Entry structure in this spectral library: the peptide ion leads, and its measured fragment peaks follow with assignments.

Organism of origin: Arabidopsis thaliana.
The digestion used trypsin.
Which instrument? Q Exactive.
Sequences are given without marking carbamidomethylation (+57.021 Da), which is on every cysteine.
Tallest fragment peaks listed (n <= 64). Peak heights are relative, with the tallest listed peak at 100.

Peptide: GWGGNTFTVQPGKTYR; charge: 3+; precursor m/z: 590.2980
129.103 | 67%
130.065 | 27%
132.081 | 58%
134.994 | 13%
136.076 | 40% [Y immonium]
143.118 | 9%
159.092 | 18% [W immonium]
160.043 | 13%
175.120 | 26% [y1]
176.020 | 16%
178.053 | 62%
184.072 | 9%
186.124 | 12%
187.087 | 38%
189.088 | 9%
192.016 | 9%
201.124 | 20%
210.026 | 100%
211.010 | 10%
212.023 | 13%
212.042 | 13%
216.114 | 67% [a2]
219.151 | 11%
220.927 | 29%
242.151 | 15%
244.109 | 34% [b2]
246.080 | 10%
247.064 | 13%
273.118 | 14% [int GNT]
285.119 | 11%
327.133 | 9%
330.142 | 12% [int GGNT]
335.871 | 24%
344.156 | 14%
356.247 | 16%
380.065 | 11%
413.767 | 9%
454.915 | 11%
455.904 | 10%
470.302 | 9%
491.225 | 9%
507.249 | 9%
546.240 | 11%
572.285 | 10%
598.831 | 10% [y10^2]
640.844 | 14% [y11-NH3^2]
702.403 | 13%
706.365 | 12% [y12^2]
711.489 | 27%
721.400 | 92% [y6]
754.881 | 12% [y14-NH3^2]
763.392 | 27% [y14^2]
773.544 | 10%
782.373 | 15%
826.518 | 13%
849.459 | 35% [y7]
887.533 | 9%
948.533 | 15% [y8]
968.252 | 10%
1049.578 | 36% [y9]
1050.562 | 15%
1063.039 | 9%
1106.451 | 9%
1536.098 | 10%
Est. probability: 0.99

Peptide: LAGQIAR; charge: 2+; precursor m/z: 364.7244
56.051 | 2%
57.071 | 4%
60.045 | 3%
69.071 | 3%
70.066 | 14%
71.086 | 5%
72.082 | 13%
84.045 | 3% [Q-NH3 immonium]
84.081 | 29%
85.102 | 3%
86.097 | 100% [L/I immonium]
97.898 | 8%
101.072 | 2% [Q immonium]
104.054 | 3%
105.991 | 2%
110.072 | 4%
111.118 | 2%
112.087 | 2% [R-NH3 immonium]
120.081 | 4%
129.067 | 3% [int AG]
129.103 | 26%
130.087 | 4%
133.986 | 13%
136.076 | 4%
143.118 | 3%
147.112 | 7%
149.023 | 3%
157.134 | 35% [a2]
175.119 | 13% [y1]
185.129 | 18% [b2]
185.165 | 3%
186.088 | 5% [int GQ]
197.013 | 4%
204.135 | 2%
205.916 | 3%
210.027 | 2%
215.024 | 2%
232.941 | 2%
235.146 | 2%
237.977 | 2%
239.023 | 6%
246.156 | 3% [y2]
252.051 | 2%
257.034 | 3%
257.161 | 2%
260.197 | 2%
262.158 | 6%
274.188 | 9%
279.185 | 6%
331.002 | 2%
342.217 | 2% [y3-NH3]
356.190 | 3%
359.241 | 6% [y3]
400.725 | 3%
402.212 | 2%
457.264 | 4%
470.275 | 4% [y4-NH3]
487.302 | 4% [y4]
488.282 | 3%
516.356 | 3%
544.321 | 31% [y5]
557.361 | 2%
615.358 | 15% [y6]
629.429 | 2%
Est. probability: 0.99

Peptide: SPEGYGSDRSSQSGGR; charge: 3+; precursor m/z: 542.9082
112.433 | 6%
121.201 | 6%
129.102 | 9%
136.076 | 6% [Y immonium]
142.671 | 5%
157.097 | 34% [a2]
175.119 | 6% [y1]
185.092 | 31% [b2]
199.108 | 15% [int PE-CO]
201.160 | 5%
220.927 | 6%
223.259 | 9%
227.103 | 11% [int PE]
227.422 | 5%
240.996 | 5%
272.172 | 10%
275.690 | 7%
296.124 | 6% [b3-H2O]
313.314 | 7%
314.134 | 7% [b3]
371.154 | 7% [b4]
376.192 | 5% [y4]
377.518 | 5%
417.712 | 10% [y8^2]
502.806 | 6%
513.898 | 16% [y15^3]
518.745 | 7% [y10^2]
547.253 | 35% [y11^2]
628.784 | 21% [y12^2]
657.297 | 100% [y13^2]
678.319 | 8% [y7]
712.810 | 19% [y14-H2O^2]
721.818 | 88% [y14^2]
770.352 | 8% [y15^2]
Est. probability: 0.99